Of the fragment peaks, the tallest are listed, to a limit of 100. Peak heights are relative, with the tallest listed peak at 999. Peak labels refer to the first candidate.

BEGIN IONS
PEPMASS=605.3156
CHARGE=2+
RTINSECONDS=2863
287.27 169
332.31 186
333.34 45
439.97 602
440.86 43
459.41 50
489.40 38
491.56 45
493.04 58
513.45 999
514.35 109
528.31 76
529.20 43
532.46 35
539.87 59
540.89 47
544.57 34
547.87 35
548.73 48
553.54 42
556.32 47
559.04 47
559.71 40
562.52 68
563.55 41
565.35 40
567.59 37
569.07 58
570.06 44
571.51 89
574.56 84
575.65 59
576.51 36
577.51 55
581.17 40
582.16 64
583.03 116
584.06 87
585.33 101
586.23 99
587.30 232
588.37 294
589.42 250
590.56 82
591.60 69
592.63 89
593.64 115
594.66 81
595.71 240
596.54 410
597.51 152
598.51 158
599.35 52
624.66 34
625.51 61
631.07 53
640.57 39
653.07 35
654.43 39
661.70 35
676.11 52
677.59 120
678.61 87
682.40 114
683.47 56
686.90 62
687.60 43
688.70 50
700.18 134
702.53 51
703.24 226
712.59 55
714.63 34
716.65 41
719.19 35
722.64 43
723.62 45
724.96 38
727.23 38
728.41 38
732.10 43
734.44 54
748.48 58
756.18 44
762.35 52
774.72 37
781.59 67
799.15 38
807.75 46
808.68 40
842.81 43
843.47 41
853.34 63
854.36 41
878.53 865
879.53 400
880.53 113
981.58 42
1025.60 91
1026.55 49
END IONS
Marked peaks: b3+ at 332.31, y8++ at 439.97, y9++ at 513.45, b5+ at 528.31, b6+ at 585.33, p-H2O++ at 596.54, y6+ at 682.40, y6+ 13C at 683.47, b7+ at 748.48, y8+ at 878.53, y8+ 13C at 879.53, y9+ at 1025.60, y9+ 13C at 1026.55
What it could be:
  ALFPVGYEASR (99%)
Chemical formula: C56H84N14O16
Error: -1.9 ppm
Matched intensity: 40%
Backbone bonds with an ion: 5 of 10
Taxon: Homo sapiens
Neutral mass: 1208.617 Da
Residues whose order the peaks leave open: A1-L2, P4-V5, E8-R11

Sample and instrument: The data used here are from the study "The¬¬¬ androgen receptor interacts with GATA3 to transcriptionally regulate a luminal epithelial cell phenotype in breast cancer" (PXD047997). Organism(s): Homo sapiens. Digestion was done with trypsin. The mass spectrometer used was LTQ Orbitrap Velos, with CID as the fragmentation method. Fragment tolerance: 0.5 m/z.